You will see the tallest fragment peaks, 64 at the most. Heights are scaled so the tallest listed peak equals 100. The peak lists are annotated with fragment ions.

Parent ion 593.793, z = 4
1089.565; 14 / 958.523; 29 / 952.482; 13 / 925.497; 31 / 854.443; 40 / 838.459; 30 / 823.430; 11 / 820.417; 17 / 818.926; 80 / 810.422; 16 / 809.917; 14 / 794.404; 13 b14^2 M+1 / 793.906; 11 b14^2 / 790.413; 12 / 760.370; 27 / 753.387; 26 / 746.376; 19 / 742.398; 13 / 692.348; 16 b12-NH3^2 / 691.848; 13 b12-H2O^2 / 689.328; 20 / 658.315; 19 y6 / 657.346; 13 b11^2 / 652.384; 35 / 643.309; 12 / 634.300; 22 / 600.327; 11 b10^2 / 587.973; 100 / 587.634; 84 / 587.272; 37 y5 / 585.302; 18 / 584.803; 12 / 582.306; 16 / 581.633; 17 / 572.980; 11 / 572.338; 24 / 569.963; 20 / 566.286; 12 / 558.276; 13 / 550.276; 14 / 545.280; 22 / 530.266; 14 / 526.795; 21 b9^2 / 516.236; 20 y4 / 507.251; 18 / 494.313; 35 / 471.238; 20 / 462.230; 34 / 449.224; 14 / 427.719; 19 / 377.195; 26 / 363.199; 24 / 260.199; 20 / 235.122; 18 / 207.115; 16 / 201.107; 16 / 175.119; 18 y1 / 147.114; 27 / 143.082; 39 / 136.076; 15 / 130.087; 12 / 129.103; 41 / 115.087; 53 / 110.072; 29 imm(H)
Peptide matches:
- KVKHETSLEFNSADQAAGM[+15.9949]HR (90%)
Modifications: oxidation on M19
Theoretical neutral mass: 2371.1339 Da
Bonds covered: 8 of 20
Source protein: Uncharacterized protein (DEACI_2922, A0A8S0W948)
Organism: Acididesulfobacillus acetoxydans
Measured neutral mass: 2371.143 Da
Probably co-isolated: AAGYRPHTSWSAPHIK (3+, m/z 593.64): b2 143.082, y1 147.114, y2 260.199, y4 494.313, y6 652.384, b7 753.387, y7 838.459, y8 925.497

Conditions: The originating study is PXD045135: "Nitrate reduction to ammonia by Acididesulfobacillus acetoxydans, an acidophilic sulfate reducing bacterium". Species of origin: Acididesulfobacillus acetoxydans. Conditions of this sample: strain: DSM 29876; material: cells; medium: anoxic basal medium with glycerol and yeast extract; time: mid-exponential phase; treatment: nitrate as electron acceptor (20 mM nitrate). The proteins underwent trypsin digestion. Note that the data were acquired on Orbitrap Exploris 480 with HCD fragmentation.